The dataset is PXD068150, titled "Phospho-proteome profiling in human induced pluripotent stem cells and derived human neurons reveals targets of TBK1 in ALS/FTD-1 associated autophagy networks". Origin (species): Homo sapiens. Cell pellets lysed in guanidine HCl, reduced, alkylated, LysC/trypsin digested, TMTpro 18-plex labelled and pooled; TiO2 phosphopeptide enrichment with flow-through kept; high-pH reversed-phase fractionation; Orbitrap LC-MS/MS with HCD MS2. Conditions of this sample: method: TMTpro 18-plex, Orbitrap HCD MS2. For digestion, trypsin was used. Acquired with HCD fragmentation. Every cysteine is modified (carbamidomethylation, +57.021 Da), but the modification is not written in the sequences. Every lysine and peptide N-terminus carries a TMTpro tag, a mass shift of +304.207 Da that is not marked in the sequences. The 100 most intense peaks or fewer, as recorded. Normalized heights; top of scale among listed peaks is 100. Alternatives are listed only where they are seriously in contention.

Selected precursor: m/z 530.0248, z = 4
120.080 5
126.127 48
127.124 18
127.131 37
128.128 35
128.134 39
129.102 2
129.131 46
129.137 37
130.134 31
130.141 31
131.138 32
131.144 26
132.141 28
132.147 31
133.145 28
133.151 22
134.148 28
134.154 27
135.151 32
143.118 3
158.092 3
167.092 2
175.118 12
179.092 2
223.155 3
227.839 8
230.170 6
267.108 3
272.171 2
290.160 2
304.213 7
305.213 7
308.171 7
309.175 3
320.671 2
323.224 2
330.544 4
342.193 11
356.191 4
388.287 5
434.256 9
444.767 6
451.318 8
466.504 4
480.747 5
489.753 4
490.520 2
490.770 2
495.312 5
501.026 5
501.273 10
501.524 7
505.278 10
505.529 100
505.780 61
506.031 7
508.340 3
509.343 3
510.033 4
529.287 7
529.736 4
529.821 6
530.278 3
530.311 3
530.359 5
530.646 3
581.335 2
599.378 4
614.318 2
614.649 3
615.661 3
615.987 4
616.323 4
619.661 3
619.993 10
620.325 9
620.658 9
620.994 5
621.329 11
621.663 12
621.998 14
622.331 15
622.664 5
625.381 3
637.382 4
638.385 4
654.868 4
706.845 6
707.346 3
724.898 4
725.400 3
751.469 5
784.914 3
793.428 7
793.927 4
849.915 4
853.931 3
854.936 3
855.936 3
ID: EHS(ph)AFGDRPEKR
Est. probability: 0.99
PTMs: phosphorylation on S3
Formula: C76[13C]14H144N23[15N]4O29P
Precursor mass error: -0.5 ppm
Share of listed intensity explained: 73%
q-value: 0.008
From protein: Protein transport protein Sec16A (SEC16A, O15027)
Order not fixed by the main ion series: H2-A4, G6-D7, R8-E10
Matched peaks: 120.08 -> imm. F; 126.13 -> reporter; 127.12 -> reporter; 127.13 -> reporter; 128.13 -> reporter; 128.13 -> reporter; 129.13 -> reporter; 129.14 -> reporter; 130.13 -> reporter; 130.14 -> reporter; 131.14 -> reporter; 131.14 -> reporter; 132.14 -> reporter; 132.15 -> reporter; 133.15 -> reporter; 133.15 -> reporter; 134.15 -> reporter; 134.15 -> reporter; 135.15 -> reporter; 158.09 -> y1-NH3+; 175.12 -> y1+; 304.21 -> y2++; 305.21 -> whole tag; 320.67 -> b3-H3PO4++; 330.54 -> y5+++; 356.19 -> b4-H3PO4++; 434.26 -> b1+; 495.31 -> y5++; 505.53 -> prec-H3PO4++++; 505.78 -> prec-H3PO4++++ iso1; 506.03 -> prec-H3PO4++++ iso2; 581.34 -> y7++; 654.87 -> y8++; 706.85 -> b10-H3PO4++; 707.35 -> b10-H3PO4++ iso1; 724.90 -> y10-H3PO4++; 725.40 -> y10-H3PO4++ iso1; 793.43 -> y11-H3PO4++; 793.93 -> y11-H3PO4++ iso1